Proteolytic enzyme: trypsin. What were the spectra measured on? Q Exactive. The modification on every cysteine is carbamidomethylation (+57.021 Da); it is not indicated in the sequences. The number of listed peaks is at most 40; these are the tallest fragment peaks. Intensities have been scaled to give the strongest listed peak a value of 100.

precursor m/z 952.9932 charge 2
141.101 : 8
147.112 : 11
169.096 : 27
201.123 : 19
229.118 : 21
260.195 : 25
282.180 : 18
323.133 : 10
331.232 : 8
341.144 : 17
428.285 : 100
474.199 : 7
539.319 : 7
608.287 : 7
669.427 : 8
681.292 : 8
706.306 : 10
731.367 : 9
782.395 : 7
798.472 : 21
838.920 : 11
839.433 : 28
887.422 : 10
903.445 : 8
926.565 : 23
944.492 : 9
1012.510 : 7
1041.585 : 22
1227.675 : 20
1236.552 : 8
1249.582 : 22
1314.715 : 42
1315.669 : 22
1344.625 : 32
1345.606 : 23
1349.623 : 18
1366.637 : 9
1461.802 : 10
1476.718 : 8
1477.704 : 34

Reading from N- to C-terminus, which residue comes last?
Lysine (K).

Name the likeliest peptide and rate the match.
1) VEGGTFSWDKELQPALK - 0.99

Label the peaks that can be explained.
- internal-PA-28, 141.101
- y(1), 147.112
- internal-PA, 169.096
- a(2), 201.123
- b(2), 229.118
- y(2), 260.195
- internal-PAL, 282.180
- y(3), 331.232
- y(4), 428.285
- y(5)-17, 539.319
- y(6), 669.427
- y(7), 798.472
- y(15)^2, 838.920
- y(16)^2, 903.445
- y(8), 926.565
- p-17^2, 944.492
- y(9), 1041.585
- y(10), 1227.675
- b(11), 1236.552
- y(11), 1314.715
- b(12), 1349.623
- b(13), 1477.704

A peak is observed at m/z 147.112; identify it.
The peak at m/z 147.112 belongs to y(1), i.e. the last residue (K), charge 1+.

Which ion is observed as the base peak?
The peak at m/z 428.285 is y(4): the last 4 residues (PALK), charge 1+.